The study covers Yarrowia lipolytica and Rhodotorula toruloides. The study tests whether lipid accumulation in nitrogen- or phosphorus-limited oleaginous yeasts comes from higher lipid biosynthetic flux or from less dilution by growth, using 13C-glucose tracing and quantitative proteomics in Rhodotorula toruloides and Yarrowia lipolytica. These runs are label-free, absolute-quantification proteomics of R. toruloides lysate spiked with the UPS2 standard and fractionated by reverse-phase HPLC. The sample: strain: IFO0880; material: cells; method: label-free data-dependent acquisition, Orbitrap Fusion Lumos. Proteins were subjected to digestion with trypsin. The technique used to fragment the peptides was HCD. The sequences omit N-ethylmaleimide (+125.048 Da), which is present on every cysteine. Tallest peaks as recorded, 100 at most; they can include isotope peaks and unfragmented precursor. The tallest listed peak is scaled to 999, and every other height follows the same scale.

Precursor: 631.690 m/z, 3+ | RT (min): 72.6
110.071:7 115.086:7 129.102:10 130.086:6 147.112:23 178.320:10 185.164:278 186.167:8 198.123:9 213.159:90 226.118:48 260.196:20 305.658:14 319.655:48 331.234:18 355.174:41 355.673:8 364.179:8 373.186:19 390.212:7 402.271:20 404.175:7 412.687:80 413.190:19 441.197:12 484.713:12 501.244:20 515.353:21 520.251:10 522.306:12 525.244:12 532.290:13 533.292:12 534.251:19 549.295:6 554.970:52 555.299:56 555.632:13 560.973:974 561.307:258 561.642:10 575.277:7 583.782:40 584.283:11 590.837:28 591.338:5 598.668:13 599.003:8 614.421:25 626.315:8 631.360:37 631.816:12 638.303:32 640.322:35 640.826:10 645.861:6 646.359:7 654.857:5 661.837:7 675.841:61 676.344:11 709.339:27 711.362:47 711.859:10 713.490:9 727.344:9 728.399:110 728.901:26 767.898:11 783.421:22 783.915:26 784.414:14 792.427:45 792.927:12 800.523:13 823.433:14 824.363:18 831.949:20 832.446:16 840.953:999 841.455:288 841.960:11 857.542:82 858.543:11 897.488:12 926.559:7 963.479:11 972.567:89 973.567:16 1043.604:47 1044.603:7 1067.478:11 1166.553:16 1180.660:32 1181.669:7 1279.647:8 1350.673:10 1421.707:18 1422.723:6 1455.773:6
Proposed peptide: VIPQFQHAN(+0.98)GSVVLAAIK
Conf.: 99%
Molecular formula: C87H141N23O24 | Explained intensity: 83% | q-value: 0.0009 | Order taken from the database: F5-Q6
Annotated peaks: 147.112: y1; 260.196: y2; 331.234: y3; 402.271: y4; 515.353: y5; 614.421: y6; 713.490: y7; 800.523: y8; 857.542: y9; 972.567: y10; 1043.604: y11; 522.306: y11^2; 1180.660: y12; 590.837: y12^2; 728.399: y14^2; 792.427: y15^2; 840.953: y16^2; 560.973: y16^3; 897.488: y17^2; 598.668: y17^3; 213.159: b2; 1279.647: b12; 640.322: b12^2; 129.102: y1-H2O; 130.086: y1-NH3; 645.861: y13-H2O^2; 783.421: y15-H2O^2; 783.915: y15-NH3^2; 831.949: y16-H2O^2; 185.164: a2; 198.123: internal PQ-CO; 226.118: internal PQ; 373.186: internal PQF; 413.190: internal FQH; 501.244: internal PQFQ; 638.303: internal PQFQH; 709.339: internal PQFQHA; 110.071: imm(H); 186.167: a2+i; 561.307: y16^3+i; 561.642: y16^3+2i; 591.338: y12^2+i; 599.003: y17^3+i; 640.826: b12^2+i; 646.359: y13-H2O^2+i; 728.901: y14^2+i; 784.414: y15-NH3^2+i; 792.927: y15^2+i; 832.446: y16-H2O^2+i; 841.455: y16^2+i; 841.960: y16^2+2i; 858.543: y9+i; 973.567: y10+i; 1044.603: y11+i; 1181.669: y12+i